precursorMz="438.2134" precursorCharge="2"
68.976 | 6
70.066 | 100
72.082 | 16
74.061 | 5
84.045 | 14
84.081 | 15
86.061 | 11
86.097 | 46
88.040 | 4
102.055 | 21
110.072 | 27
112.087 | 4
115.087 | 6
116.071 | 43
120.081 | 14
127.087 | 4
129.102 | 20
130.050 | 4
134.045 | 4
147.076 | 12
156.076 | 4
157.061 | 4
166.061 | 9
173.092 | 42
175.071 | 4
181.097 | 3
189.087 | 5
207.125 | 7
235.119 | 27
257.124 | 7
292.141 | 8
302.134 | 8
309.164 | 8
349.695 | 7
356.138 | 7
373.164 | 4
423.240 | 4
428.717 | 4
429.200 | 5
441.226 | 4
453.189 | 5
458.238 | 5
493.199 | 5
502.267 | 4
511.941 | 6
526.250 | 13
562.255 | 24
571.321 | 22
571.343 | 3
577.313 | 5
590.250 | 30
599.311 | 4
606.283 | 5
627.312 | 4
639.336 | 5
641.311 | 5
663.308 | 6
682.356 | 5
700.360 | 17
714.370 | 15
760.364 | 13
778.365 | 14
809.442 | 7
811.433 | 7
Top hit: PHM[+15.9949]AHLGP
P(correct): 0.99
Other possibilities: none in contention
Monoisotopic mass: 874.4120 Da
Share of listed intensity explained: 56%
Backbone bonds with an ion: 6 of 7
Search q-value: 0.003
Protein match: Enamelin (ENAM, Q9NRM1)
Position in protein: 69-76
Protein's organism: Homo sapiens
Observed mass: 874.412 Da
Peak assignments:
70.066: P immonium
86.097: L/I immonium
110.072: H immonium
116.071: y1
173.092: y2
207.125: a2
235.119: b2
356.138: internal-HM[+15.9949]A
423.240: y4
453.189: b4
493.199: internal-HM[+15.9949]AH
526.250: b5-CH4SO
562.255: a5
577.313: y6-CH4SO
590.250: b5
639.336: b6-CH4SO
641.311: y6
714.370: y7-CH4SO
760.364: b7
778.365: y7

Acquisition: Sample source (organism): Homo sapiens. The sample: material: tooth enamel (archaeological remains). There was no protease digestion in this experiment. Instrument for these spectra: Q Exactive.